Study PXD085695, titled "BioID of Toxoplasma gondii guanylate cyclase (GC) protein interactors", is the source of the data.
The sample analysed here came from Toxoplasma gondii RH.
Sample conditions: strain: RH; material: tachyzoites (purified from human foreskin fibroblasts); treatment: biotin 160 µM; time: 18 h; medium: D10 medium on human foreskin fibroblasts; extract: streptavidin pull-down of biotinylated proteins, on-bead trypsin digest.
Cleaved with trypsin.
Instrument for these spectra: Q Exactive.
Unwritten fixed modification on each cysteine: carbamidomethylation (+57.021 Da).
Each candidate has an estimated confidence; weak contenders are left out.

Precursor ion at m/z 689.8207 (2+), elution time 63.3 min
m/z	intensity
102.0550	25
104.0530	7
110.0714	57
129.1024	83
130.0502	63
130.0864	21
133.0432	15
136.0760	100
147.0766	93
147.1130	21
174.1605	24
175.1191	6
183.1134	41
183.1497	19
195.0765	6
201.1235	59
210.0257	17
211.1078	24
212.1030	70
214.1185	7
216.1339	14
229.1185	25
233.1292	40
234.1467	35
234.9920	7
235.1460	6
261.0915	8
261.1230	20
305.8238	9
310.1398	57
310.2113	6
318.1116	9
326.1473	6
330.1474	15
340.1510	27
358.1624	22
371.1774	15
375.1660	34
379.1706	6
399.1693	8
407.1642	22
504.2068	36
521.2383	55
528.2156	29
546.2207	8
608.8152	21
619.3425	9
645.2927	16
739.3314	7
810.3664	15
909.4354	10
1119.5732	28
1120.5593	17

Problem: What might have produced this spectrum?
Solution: EVEMGVVNPNYQ [0.99]

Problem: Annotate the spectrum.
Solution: a1 102.0550, imm. M 104.0530, y1-NH3 130.0502, imm. Y 136.0760, y1 147.0766, a2 201.1235, b2-H2O 211.1078, int. NP 212.1030, int. VN 214.1185, b2 229.1185, int. EM 261.0915, y2 310.1398, int. EMG 318.1116, int. NPN 326.1473, b3-H2O 340.1510, b3 358.1624, int. PNY 375.1660, y4-NH3 504.2068, y4 521.2383, b5-H2O 528.2156, b5 546.2207, b6 645.2927

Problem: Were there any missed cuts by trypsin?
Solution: Zero missed sites.